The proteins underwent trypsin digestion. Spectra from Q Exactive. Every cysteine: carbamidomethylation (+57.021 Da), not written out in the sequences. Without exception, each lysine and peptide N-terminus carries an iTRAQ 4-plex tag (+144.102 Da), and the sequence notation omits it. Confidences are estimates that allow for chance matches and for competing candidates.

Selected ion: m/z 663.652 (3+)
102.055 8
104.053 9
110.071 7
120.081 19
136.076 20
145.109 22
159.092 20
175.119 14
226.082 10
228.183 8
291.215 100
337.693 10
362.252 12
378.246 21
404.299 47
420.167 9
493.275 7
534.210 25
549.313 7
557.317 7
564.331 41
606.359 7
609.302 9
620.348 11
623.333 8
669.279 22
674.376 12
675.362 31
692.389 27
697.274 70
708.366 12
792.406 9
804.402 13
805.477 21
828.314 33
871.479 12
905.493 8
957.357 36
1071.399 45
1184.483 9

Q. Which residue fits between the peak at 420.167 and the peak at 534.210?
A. For a gap of 114.043, the match is asparagine (N), with residue mass 114.043.

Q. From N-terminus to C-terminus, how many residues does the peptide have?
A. 13 residues.

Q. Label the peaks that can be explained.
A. 102.055 imm. E; 104.053 imm. M; 136.076 imm. Y; 145.109 cleaved tag; 291.215 y1; 404.299 y2; 420.167 b2; 534.210 b3; 564.331 y3; 669.279 a4; 674.376 y4-H2O; 675.362 y4-NH3; 692.389 y4; 697.274 b4; 805.477 y5; 828.314 b5; 957.357 b6; 1071.399 b7; 1184.483 b8

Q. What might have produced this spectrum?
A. CDNYMENLLQCIK (prob. 0.99)

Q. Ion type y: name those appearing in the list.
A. y1, y2, y3, y4 and y5.